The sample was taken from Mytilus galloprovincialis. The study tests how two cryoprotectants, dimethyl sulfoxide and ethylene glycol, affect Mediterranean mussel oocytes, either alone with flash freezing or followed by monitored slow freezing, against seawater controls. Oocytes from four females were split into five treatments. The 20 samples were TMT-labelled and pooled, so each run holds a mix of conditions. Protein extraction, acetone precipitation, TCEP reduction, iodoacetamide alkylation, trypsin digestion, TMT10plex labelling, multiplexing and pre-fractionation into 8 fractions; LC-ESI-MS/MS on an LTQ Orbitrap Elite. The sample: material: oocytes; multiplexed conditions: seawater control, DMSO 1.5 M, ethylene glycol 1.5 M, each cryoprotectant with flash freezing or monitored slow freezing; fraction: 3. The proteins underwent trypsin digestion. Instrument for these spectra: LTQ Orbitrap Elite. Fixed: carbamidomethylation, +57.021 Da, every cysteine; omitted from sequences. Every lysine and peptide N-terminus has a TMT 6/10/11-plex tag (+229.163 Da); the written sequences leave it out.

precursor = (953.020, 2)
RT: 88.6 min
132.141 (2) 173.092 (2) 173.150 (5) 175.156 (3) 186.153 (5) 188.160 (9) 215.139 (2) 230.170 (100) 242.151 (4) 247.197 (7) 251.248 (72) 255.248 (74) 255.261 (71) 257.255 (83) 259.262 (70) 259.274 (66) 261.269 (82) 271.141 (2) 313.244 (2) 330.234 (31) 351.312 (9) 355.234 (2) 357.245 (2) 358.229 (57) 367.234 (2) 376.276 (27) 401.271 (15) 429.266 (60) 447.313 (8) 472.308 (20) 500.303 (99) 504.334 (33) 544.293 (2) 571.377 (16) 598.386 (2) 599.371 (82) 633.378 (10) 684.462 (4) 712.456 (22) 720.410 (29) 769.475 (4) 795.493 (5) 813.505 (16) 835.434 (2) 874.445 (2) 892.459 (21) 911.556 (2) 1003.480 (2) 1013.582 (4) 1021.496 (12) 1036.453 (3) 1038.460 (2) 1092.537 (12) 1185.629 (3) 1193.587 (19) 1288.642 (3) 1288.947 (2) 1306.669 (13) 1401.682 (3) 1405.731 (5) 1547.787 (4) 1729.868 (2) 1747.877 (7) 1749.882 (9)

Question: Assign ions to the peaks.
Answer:
mz,ion
230.17,cleaved tag
500.30,b3
599.37,b4
429.27,b2
358.23,b1
504.33,y3
330.23,a1
720.41,y5
376.28,y1
712.46,b5
892.46,y7
472.31,a3
1193.59,y10
813.51,b6
571.38,a4
401.27,a2
1306.67,y11
1021.50,y8
1092.54,y9
633.38,y4
447.31,y2
795.49,b6-H2O
1405.73,y12
242.15,internal-AAV
1013.58,b8
684.46,a5
1185.63,b10
173.09,internal-TA
355.23,internal-AAVI
835.43,y6
215.14,internal-IT
874.45,y7-H2O

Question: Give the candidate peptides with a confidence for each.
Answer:
1. QAAVITAEGDSEGAK 0.99

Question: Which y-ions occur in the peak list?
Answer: y1, y2, y3, y4, y5, y6, y7, y8, y9, y10, y11 and y12.

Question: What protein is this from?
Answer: Prohibitin (MGAL_10B041228, A0A8B6G5S6), residues 206 to 220 (not unique: other genes encoding it, 1).

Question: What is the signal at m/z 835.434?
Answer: m/z 835.434: y6, the last 6 residues (DSEGAK), charge 1+.